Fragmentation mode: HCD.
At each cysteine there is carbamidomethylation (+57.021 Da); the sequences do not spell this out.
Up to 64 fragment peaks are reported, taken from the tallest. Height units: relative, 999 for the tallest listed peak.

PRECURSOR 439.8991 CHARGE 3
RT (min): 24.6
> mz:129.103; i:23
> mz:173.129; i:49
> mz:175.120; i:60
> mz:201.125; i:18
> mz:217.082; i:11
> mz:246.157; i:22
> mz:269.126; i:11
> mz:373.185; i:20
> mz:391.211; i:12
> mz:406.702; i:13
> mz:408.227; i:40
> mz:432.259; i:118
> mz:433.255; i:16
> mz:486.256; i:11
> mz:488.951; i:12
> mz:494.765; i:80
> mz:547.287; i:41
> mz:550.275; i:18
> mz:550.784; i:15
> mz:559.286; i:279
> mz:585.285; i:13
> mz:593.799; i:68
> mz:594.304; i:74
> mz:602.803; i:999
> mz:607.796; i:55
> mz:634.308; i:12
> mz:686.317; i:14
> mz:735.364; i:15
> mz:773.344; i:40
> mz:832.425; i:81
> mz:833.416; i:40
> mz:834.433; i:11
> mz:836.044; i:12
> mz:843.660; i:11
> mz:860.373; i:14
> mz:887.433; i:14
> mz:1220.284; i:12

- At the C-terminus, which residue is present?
  R, that is, arginine.

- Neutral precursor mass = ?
  The expression (m/z − 1.00728) × 3 evaluates to 1316.675 Da.

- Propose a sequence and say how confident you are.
  1. LSERPTSDSVAR: confident

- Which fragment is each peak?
  a2: 173.129
y1: 175.120
b2: 201.125
internal SE: 217.082
y2: 246.157
internal SER: 373.185
y4: 432.259
y9-NH3++: 486.256
y9++: 494.765
y5: 547.287
y10++: 559.286
y11-H2O++: 593.799
y11-H2O++ 13C: 594.304
y11++: 602.803
y7: 735.364
y8: 832.425